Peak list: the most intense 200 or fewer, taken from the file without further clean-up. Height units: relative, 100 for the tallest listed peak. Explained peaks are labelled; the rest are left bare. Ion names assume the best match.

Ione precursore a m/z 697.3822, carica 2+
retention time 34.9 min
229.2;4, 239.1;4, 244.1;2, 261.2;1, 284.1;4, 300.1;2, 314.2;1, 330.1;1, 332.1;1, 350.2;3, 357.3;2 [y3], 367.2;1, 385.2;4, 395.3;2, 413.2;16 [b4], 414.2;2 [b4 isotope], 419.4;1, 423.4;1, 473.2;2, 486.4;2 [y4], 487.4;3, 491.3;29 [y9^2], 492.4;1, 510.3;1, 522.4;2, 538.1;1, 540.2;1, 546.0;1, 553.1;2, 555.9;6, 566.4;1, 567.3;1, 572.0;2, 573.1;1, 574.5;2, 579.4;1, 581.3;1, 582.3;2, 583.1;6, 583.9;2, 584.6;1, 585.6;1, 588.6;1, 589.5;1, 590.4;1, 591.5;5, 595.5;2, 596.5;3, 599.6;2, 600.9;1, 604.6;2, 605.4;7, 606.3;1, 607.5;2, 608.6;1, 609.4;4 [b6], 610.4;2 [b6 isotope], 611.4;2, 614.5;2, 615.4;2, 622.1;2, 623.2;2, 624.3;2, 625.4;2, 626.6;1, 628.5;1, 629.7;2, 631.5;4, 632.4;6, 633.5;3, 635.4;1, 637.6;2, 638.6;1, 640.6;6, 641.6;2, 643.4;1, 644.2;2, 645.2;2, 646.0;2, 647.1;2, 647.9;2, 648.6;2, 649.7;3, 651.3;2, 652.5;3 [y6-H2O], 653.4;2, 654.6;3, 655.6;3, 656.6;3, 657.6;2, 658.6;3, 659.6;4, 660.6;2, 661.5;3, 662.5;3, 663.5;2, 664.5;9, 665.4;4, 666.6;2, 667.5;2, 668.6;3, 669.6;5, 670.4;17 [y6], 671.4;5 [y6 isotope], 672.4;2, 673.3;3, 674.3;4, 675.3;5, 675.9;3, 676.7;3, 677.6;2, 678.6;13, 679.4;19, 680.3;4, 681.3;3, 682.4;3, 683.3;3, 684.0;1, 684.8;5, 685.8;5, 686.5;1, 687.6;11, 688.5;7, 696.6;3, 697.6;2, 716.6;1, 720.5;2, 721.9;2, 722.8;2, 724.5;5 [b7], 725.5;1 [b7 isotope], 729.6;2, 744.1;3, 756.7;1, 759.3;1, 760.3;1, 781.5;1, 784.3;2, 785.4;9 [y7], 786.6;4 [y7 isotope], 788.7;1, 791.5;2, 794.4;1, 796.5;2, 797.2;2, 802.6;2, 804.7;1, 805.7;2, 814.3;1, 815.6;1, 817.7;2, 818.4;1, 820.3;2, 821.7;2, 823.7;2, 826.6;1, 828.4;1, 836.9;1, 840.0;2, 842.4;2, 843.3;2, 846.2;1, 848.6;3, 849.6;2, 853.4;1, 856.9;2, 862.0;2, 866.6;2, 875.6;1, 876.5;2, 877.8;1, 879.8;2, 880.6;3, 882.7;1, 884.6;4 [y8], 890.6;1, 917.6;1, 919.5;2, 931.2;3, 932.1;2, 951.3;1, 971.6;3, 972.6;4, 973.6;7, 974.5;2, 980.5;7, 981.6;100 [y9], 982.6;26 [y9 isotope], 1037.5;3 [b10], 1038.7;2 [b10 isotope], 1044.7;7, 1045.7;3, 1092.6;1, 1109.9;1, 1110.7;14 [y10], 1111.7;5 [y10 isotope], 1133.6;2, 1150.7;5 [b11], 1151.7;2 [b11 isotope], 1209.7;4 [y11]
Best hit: IAVEPVN[Deamidated]PSELPK
Posterior probability: 99%
Mods: deamidation on N7; Mass error: -0.1 ppm; Bond coverage: 9 of 12; Precursor neutral mass: 1392.750 Da

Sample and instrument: The sample originates from Homo sapiens. Sample details: strain: HEK293T; material: cells; treatment: bait: MALAT1-targeting guide RNA; method: CARPID proximity labelling, LC-MS/MS. Protease used: trypsin. MS2 resolution: low (0.5 m/z tolerance).